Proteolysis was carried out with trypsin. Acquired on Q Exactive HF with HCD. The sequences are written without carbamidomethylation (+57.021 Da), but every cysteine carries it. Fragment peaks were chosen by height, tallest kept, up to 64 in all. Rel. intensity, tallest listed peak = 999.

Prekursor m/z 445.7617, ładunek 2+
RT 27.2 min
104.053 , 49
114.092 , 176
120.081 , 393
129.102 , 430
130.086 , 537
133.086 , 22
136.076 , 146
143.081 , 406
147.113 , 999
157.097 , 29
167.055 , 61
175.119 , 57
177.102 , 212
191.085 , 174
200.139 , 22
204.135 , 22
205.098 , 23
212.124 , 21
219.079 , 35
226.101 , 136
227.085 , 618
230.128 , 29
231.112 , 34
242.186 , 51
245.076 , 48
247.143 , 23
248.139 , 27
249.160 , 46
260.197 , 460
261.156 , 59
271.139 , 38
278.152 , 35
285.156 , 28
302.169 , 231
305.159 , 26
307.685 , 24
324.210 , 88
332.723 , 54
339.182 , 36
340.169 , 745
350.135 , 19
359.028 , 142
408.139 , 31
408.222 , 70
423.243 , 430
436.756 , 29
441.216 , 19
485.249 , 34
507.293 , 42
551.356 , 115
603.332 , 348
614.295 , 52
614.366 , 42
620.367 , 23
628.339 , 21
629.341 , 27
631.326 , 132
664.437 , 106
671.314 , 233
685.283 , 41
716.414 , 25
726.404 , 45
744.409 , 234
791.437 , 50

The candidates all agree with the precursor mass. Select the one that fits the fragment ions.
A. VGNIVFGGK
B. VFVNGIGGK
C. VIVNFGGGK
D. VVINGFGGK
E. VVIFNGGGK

Choice A (VGNIVFGGK). The b and y ions that match come to 10 for A, 6 for B, 5 for C, 6 for D and 5 for E.

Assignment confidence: 90%
Peak assignments: {"y1": 147.11, "y2": 204.14, "y3": 261.16, "y4": 408.22, "y5": 507.29, "y6": 620.37, "y8": 791.44, "b2": 157.10, "b3": 271.14, "b8": 744.41, "y1-NH3": 130.09, "a2": 129.10, "p-H2O^2": 436.76, "GNI internal": 285.16, "immonium F": 120.08}